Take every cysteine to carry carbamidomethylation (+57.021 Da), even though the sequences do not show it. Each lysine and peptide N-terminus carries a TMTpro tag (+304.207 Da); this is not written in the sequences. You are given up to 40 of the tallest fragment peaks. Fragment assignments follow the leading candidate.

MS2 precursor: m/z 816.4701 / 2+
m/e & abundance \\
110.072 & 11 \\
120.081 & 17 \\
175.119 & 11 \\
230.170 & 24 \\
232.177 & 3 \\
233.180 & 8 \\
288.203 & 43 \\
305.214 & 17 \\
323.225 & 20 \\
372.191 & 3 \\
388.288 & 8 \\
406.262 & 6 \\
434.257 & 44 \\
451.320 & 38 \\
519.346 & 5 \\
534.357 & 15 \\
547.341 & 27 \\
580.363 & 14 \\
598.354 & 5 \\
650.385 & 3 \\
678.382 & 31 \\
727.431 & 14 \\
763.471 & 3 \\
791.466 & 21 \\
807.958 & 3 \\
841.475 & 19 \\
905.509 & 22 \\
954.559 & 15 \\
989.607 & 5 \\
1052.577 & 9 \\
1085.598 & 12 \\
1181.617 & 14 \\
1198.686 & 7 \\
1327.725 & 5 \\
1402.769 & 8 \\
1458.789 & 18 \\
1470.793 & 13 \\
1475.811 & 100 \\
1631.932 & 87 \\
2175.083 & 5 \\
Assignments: y1 at 451.32, y2 at 580.36, y3 at 727.43, y4 at 841.48, y5 at 954.56, y6 at 1085.60, y7 at 1198.69, b1 at 434.26, b2 at 547.34, b3 at 678.38, b4 at 791.47, b5 at 905.51, b6 at 1052.58, b7 at 1181.62, a1 at 406.26, a2 at 519.35, a3 at 650.39, a4 at 763.47, parent-NH3(2+) at 807.96, parent at 1631.93, Imm-F at 120.08, cleaved tag at 305.21
Suggested sequence: EIMLNFEK
Estimated probability: 0.99
Elemental formula: C62[13C]14H124N12[15N]4O20S | Monoisotopic mass: 1630.9250 Da | Precursor error: +0.4 ppm | Share of listed intensity explained: 58% | Protein match: Apolipoprotein B-100 (APOB, A0A9F3QUS3) | Residues: 734-741 | Protein's organism: Python bivittatus | Measured neutral mass: 1630.926 Da

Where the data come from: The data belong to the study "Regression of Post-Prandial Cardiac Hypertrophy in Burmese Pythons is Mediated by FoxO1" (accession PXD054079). Species: Python bivittatus. Recorded for this sample: material: heart ventricle tissue; mixed: pooled feeding timepoints (TMT multiplex). Digested with trypsin. Instrument = Q Exactive HF-X. Processing: isotope clusters collapsed and converted to charge 1; other peaks left as measured.